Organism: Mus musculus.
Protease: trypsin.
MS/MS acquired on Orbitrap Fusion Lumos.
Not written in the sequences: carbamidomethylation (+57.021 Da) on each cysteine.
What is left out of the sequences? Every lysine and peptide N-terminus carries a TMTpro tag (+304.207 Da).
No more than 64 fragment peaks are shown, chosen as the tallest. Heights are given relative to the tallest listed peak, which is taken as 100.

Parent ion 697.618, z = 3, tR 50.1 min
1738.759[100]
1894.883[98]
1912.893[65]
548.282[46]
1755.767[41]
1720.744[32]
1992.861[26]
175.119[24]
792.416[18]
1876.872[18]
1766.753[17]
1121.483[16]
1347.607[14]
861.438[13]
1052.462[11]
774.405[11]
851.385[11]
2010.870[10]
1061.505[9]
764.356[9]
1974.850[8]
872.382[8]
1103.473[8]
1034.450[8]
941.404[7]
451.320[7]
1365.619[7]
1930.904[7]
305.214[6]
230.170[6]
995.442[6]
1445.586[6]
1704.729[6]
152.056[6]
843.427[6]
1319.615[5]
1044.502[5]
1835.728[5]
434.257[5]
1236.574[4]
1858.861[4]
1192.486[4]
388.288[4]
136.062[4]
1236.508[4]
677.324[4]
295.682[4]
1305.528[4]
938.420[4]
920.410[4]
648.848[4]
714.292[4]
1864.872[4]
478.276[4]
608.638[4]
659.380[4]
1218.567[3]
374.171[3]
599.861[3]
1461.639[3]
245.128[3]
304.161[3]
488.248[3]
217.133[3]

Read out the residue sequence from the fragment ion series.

At charge 3+, a precursor m/z of 697.618 gives a neutral mass of 2089.832 Da.

From the C-terminus, the y series, with water plus one proton (19.018) as its origin:
y1 175.119: +156.101 = R
y2 304.161: +129.042 = E
y4 548.282: +244.121 = perhaps F + P, or L/I + M (order unknown)
y5 677.324: +129.042 = E
y6 764.356: +87.032 = S
y7 851.385: +87.029 = S
y8 938.420: +87.035 = S
y9 995.442: +57.022 = G
y10 1052.462: +57.020 = G
What is left from the last y ion to MH+: 1038.38 = residues left unassigned

The b series goes from the N-terminus, and its starting value is a proton (1.007):
b1 434.257: +433.250 = E with the terminal +304.21
b 872.382: +438.125 = residues left unassigned

Joining the ladders at b 872.382 and y 1052.462: 167.00 = S(+79.97)

Combined: E<gap 438.125>S(ph)GGSSSE<gap 244.121>ER. These steps give only the mass of each gap.

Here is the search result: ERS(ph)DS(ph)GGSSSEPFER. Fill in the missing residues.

RS(ph)D weighs 438.126, for the gap of 438.125.
PF weighs 244.121, for the gap of 244.121.
Peptide mass: 2089.832 Da (calculated).

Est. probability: 95%
Peaks accounted for: 175.12 y1 | 304.16 y2 | 548.28 y4 | 677.32 y5 | 764.36 y6 | 851.39 y7 | 938.42 y8 | 995.44 y9 | 1052.46 y10 | 434.26 b1 | 295.68 b2²⁺ | 872.38 b4 | 374.17 y6-NH3²⁺ | 920.41 y8-H2O | 1034.45 y10-H2O | 1121.48 y11-H3PO4 | 1236.51 y12-H3PO4 | 659.38 b3-H3PO4 | 774.41 b4-H3PO4 | 941.40 b5-H3PO4 | 1445.59 b11-H3PO4 | 305.21 intact tag